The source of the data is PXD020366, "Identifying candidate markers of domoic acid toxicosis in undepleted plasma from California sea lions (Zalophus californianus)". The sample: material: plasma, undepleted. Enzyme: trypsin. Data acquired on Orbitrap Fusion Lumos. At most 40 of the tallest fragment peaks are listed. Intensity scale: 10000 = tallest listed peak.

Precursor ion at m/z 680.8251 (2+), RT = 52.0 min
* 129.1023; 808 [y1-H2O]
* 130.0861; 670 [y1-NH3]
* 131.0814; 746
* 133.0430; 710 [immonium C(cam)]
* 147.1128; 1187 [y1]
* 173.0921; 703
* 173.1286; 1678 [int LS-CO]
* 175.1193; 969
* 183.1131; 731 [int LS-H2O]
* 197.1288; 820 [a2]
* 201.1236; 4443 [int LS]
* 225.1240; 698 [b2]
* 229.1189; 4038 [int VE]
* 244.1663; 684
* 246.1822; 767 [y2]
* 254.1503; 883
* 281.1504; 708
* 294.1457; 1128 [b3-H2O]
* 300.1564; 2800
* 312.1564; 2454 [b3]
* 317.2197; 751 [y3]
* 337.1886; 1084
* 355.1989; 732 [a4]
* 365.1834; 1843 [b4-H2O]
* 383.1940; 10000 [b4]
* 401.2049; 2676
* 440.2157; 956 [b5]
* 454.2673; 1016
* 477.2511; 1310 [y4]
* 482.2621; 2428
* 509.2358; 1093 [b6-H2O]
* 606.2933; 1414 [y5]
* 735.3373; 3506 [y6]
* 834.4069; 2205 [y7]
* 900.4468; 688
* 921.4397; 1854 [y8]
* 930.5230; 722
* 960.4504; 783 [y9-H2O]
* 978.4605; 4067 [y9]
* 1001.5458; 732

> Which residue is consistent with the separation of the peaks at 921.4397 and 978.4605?
The spacing of 57.0208 matches glycine (G), whose residue mass is 57.0215.

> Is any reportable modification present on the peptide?
Yes. Present: cyclisation to pyroglutamate on the N-terminus and carbamidomethylation on C10.

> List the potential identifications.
{"(pyro)-QLSAGSVEEC(cam)AVK": "99%"}

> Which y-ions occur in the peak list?
y1, y2, y3, y4, y5, y6, y7, y8 and y9.

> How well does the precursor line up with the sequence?
We calculate m/z 680.8243, so the error is +1.2 ppm.

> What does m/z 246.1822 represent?
m/z 246.1822, ion y2, the last 2 residues (VK), charge 1+.